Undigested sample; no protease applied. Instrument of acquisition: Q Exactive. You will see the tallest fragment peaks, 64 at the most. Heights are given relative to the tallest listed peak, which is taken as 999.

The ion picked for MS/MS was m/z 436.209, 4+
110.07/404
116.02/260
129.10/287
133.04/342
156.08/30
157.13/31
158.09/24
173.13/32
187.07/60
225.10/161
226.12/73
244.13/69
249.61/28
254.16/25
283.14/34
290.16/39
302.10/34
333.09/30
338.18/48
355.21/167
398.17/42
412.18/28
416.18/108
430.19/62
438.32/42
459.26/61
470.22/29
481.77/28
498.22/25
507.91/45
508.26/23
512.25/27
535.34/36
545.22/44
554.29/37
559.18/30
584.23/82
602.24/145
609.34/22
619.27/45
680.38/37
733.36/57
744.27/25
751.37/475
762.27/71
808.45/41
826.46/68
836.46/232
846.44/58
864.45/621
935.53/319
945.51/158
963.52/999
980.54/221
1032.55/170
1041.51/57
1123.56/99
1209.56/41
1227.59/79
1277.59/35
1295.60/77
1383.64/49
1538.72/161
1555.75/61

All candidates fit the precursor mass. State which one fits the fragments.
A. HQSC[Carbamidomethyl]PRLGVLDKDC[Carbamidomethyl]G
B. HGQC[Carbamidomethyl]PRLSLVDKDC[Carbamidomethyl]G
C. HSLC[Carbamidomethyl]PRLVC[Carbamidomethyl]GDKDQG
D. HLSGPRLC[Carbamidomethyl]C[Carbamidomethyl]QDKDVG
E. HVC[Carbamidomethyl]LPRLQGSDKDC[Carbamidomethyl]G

C, that is, HSLC[Carbamidomethyl]PRLVC[Carbamidomethyl]GDKDQG.

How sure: very strong
Identified fragments:
963.52: b8
864.45: b7
751.37: b6
110.07: imm H
133.04: imm C(cam)
935.53: a8
836.46: a7
225.10: b2
1538.72: b13
945.51: b8-H2O
602.24: y6-NH3
416.18: int(GDKD)
1123.56: b9
1295.60: b11
762.27: y7-NH3
244.13: int(DK)
430.19: y4-NH3
187.07: y2-NH3
846.44: b7-H2O
733.36: b6-H2O
338.18: b3
619.27: y6
545.22: y5-NH3
1277.59: b11-H2O
302.10: y3-NH3
333.09: int(C[Carbamidomethyl]GD)
470.22: a4
249.61: b4^2
498.22: b4
254.16: int(PR)